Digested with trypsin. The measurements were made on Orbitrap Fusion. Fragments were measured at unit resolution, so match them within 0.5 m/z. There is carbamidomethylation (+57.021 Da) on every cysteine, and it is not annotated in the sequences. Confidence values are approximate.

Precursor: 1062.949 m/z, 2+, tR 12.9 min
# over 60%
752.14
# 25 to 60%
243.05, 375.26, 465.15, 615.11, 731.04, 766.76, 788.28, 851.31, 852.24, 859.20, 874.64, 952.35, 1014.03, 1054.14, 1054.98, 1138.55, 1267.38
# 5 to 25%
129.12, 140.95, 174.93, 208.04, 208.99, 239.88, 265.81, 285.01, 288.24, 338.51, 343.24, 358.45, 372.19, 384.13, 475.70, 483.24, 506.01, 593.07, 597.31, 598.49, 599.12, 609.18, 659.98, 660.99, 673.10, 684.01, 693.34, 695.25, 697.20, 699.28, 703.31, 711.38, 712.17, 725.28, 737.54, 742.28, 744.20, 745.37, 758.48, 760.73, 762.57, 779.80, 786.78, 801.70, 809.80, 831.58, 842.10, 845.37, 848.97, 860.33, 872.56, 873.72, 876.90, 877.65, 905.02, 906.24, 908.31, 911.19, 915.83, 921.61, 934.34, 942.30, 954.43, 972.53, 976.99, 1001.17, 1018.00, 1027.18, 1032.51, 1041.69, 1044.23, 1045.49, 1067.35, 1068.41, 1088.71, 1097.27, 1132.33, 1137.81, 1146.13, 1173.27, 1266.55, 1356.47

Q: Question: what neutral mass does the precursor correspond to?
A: Applying (m/z − 1.00728) × 2 yields 2123.883 Da.

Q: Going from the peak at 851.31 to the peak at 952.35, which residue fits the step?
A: The match is threonine (T): gap 101.04, residue mass 101.05.

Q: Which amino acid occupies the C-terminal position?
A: R, arginine.

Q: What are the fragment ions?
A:
- y1, 174.93
- y2, 288.24
- y3, 375.26
- y5, 695.25
- y6, 752.14
- y7, 851.31
- y8, 952.35
- y9, 1067.35
- y10, 1138.55
- y11, 1266.55
- b2, 129.12
- b3, 243.05
- b4, 372.19
- b6, 615.11
- b7, 744.20
- b8, 859.20
- b11, 1173.27
- y8-18, 934.34
- b5-17, 483.24
- b6-18, 597.31
- b8-17, 842.10
- b13-17, 1356.47
- parent-18(2+), 1054.14
- b7 isotope, 745.37
- b8 isotope, 860.33

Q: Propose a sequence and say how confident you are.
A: AGNEKDEDQADTVGCCSLR
How sure: 99%

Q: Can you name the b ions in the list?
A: b2, b3, b4, b6, b7, b8 and b11.

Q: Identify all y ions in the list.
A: y1, y2, y3, y5, y6, y7, y8, y9, y10 and y11.